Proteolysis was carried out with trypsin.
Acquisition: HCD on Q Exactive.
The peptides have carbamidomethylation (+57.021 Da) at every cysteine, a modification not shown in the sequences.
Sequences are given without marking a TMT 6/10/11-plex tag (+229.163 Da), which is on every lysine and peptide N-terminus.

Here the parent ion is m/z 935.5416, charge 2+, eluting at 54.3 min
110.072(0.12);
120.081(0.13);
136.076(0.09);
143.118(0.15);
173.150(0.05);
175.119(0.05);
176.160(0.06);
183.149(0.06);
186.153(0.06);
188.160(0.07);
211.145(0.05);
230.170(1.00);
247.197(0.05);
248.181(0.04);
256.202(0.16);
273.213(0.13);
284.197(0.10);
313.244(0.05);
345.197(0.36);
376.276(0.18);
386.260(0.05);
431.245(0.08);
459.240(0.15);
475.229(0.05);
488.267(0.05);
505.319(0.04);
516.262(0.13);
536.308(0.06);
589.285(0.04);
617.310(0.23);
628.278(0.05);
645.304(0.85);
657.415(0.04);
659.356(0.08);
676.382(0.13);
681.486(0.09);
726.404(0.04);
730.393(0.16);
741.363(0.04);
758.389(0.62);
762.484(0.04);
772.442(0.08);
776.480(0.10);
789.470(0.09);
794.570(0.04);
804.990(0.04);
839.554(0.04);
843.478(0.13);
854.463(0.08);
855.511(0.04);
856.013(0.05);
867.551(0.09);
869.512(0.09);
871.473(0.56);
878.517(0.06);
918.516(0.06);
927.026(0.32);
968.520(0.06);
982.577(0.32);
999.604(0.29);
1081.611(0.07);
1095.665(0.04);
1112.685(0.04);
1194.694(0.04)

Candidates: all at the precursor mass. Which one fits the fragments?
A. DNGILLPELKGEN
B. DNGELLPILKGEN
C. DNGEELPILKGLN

Answer: B
Matched b and y ions: 12 for A, 16 for B and 5 for C.

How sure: 0.99
Fragment ions:
| m/z | ion |
|---|---|
| 230.170 | intact tag |
| 645.304 | b4+ |
| 758.389 | b5+ |
| 871.473 | b6+ |
| 345.197 | b1+ |
| 927.026 | parent-NH3++ |
| 982.577 | y7-NH3+ |
| 999.604 | y7+ |
| 617.310 | a4+ |
| 730.393 | a5+ |
| 459.240 | b2+ |
| 843.478 | a6+ |
| 516.262 | b3+ |
| 676.382 | y4+ |
| 776.480 | b10++ |
| 867.551 | internal PILKGE |
| 789.470 | y5+ |
| 869.512 | b12++ |
| 681.486 | internal PILK |
| 659.356 | y4-NH3+ |
| 431.245 | a2+ |
| 772.442 | y5-NH3+ |
| 1081.611 | b8+ |
| 183.149 | internal LP-CO |
| 968.520 | b7+ |
| 211.145 | internal LP |
| 628.278 | b4-NH3+ |
| 488.267 | a3+ |
| 657.415 | internal LKGE |
| 741.363 | b5-NH3+ |
| 1095.665 | y8-NH3+ |
| 1112.685 | y8+ |
| 1194.694 | b9+ |
| 804.990 | b11++ |